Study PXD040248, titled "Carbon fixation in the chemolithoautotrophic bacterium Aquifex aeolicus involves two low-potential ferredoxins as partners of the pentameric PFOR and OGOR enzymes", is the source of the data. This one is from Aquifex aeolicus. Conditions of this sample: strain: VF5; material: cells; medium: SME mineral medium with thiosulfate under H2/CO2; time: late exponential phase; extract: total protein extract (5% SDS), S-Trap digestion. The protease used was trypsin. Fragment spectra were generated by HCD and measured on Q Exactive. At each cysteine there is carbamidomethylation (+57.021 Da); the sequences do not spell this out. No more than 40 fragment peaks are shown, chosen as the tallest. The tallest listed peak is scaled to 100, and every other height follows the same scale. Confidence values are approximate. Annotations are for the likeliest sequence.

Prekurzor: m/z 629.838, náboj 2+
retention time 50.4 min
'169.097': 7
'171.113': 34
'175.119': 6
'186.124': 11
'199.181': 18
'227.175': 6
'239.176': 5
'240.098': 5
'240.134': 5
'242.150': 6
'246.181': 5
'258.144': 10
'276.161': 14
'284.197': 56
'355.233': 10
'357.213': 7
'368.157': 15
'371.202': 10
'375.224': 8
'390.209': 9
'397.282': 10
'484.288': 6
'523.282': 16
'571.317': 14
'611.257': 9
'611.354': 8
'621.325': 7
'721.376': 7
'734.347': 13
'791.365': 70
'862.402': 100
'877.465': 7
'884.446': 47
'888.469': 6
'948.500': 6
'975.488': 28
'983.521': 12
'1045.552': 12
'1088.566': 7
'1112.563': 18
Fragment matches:
y3	375.224
y8	888.469
b3	371.202
b4	484.288
b5	571.317
b8	884.446
b9	983.521
b10	1112.563
y2-H2O	258.144
y3-H2O	357.213
precursor-NH3++	621.325
ID: RVDISPTDVEK
Reliability: almost certain
Modifications: none
Elemental formula: C53H91N15O20
Matched intensity: 22%
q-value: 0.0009
Source protein: Phosphoribosylamine--glycine ligase (purD, O66949)
Position in protein: 43-53
Organism: Aquifex aeolicus
Precursor neutral mass: 1257.661 Da
Another precursor seems to contribute: NVPAGVGSTSEIK/2 at m/z 629.84, with y7 721.376, y9 877.465, y10 948.500, y11 1045.552